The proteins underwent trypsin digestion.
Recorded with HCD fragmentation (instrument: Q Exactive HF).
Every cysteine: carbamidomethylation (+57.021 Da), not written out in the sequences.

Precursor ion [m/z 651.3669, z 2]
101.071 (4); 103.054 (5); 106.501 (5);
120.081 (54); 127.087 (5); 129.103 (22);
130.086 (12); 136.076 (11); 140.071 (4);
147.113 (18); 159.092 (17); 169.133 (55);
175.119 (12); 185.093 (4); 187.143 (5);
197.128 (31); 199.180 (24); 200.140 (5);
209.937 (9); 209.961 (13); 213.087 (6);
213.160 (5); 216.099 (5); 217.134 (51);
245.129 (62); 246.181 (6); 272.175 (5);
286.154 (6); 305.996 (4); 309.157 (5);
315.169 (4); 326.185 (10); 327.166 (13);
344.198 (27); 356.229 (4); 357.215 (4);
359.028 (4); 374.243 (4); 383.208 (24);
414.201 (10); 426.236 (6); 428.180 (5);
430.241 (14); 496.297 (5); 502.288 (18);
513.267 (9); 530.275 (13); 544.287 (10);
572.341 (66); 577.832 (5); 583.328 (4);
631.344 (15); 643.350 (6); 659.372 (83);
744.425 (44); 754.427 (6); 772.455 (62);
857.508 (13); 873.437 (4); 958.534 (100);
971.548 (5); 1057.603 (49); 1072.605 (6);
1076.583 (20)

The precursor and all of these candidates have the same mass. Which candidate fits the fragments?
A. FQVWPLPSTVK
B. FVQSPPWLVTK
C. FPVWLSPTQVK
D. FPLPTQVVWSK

Which one? C, FPVWLSPTQVK. b and y ions matched in the spectrum: 3 for A, 2 for B, 12 for C and 4 for D.

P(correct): 0.99
Assignments: 101.071 [imm. Q], 120.081 [imm. F], 129.103 [y1-H2O], 130.086 [y1-NH3], 147.113 [y1], 159.092 [imm. W], 169.133 [internal PV-CO], 185.093 [internal SP], 197.128 [internal PV], 217.134 [a2], 245.129 [b2], 246.181 [y2], 286.154 [internal VW], 309.157 [internal PTQ-H2O], 326.185 [b3-H2O], 327.166 [internal PTQ], 344.198 [b3], 356.229 [y3-H2O], 357.215 [y3-NH3], 374.243 [y3], 383.208 [internal PVW], 414.201 [internal SPTQ], 426.236 [internal PTQV], 530.275 [b4], 572.341 [y5], 577.832 [y10^2+], 583.328 [internal PVWLS], 659.372 [y6], 772.455 [y7], 958.534 [y8], 1057.603 [y9]